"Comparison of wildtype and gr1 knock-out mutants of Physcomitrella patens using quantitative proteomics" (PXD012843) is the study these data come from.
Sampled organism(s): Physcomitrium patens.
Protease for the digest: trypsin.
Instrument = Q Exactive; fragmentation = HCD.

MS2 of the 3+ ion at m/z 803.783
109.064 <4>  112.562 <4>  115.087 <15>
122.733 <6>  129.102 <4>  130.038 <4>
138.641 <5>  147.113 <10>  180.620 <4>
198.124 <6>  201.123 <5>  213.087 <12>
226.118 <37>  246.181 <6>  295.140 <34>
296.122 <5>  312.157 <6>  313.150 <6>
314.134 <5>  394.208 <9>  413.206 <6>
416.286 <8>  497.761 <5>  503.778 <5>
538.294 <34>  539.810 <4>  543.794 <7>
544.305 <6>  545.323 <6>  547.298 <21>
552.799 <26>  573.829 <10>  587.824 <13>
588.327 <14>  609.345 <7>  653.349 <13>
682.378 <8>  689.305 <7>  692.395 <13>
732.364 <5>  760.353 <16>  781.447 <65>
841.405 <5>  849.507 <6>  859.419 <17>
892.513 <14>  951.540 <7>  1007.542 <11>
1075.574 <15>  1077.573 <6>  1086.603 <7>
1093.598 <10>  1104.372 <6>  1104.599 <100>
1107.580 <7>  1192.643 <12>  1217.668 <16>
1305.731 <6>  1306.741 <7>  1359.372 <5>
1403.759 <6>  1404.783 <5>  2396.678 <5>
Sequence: KPVDIEVPQSVLPDTVFEAVVK, secure, 99%
Share of listed intensity explained: 77%; Cleavages seen: 13 of 21; Source protein: Cytochrome f (petA, Q6YXL3); Residues: 64-85; Precursor neutral mass: 2408.327 Da
Annotated peaks: y1-H2O (129.102); y1 (147.113); int. PQ-CO (198.124); int. TV (201.123); int. PD (213.087); int. PQ (226.118); y2 (246.181); int. PQS-H2O (295.140); int. PDT-H2O (296.122); int. PVD (312.157); int. PQS (313.150); int. PDT (314.134); y4 (416.286); b9 2+ (503.778); b10-H2O 2+ (538.294); y10-H2O 2+ (543.794); y5 (545.323); b10 2+ (547.298); y10 2+ (552.799); b11-H2O 2+ (587.824); b11-NH3 2+ (588.327); y11 2+ (609.345); int. PVDIEV (653.349); b6 (682.378); y6 (692.395); b7 (781.447); y8 (892.513); y9 (1007.542); b10-H2O (1075.574); y10-H2O (1086.603); b10 (1093.598); y10 (1104.599); b11 (1192.643); y11 (1217.668); b12 (1305.731); b12 isotope (1306.741); y13 (1403.759)